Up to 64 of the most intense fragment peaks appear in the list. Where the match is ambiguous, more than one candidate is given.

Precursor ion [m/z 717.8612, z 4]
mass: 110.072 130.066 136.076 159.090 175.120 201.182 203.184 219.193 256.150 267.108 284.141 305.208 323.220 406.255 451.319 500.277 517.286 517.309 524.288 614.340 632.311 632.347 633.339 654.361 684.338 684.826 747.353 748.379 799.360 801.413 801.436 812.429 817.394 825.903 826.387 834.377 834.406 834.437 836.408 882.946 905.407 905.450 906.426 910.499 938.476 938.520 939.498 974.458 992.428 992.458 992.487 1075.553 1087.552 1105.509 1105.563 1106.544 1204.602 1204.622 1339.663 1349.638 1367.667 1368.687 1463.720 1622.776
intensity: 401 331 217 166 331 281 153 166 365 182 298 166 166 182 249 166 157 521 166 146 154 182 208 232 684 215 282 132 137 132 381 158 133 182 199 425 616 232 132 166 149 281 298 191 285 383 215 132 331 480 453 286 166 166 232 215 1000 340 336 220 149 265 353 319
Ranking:
1. (itraq8)-TTFFHHEYPWILSASDDQTIR - very high, 99%
Mods: an iTRAQ 8-plex tag on the N-terminus | Theoretical neutral mass: 2867.4185 Da | Measured neutral mass: 2867.416 Da | Residues whose order the peaks leave open: T2-F4, P9-W10, Q18-I20
Peak labels: 175.120 y1 +R; 517.309 y4 +QTI; 632.347 y5 +D; 747.353 y6 +D; 834.406 y7 +S; 905.450 y8 +A; 992.458 y9 +S; 1105.563 y10 +L; 406.255 b1 +(itraq8)-T; 801.436 b4 +TFF; 938.520 b5 +H; 1075.553 b6 +H; 1204.602 b7 +E; 1367.667 b8 +Y; 684.338 b8(2+); 825.903 b10(2+) +PW; 500.277 y4-NH3; 974.458 y9-H2O; 1087.552 y10-H2O; 1349.638 b8-H2O; 267.108 internal-HE; 284.141 internal-PW; 110.072 imm(H); 136.076 imm(Y); 159.090 imm(W)

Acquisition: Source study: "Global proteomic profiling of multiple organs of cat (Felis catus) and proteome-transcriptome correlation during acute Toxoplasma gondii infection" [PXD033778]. Sample origin: Felis catus. Experimental condition: time: 7 days post-infection. The digest was prepared with trypsin. The mass spectrometer was TripleTOF 5600.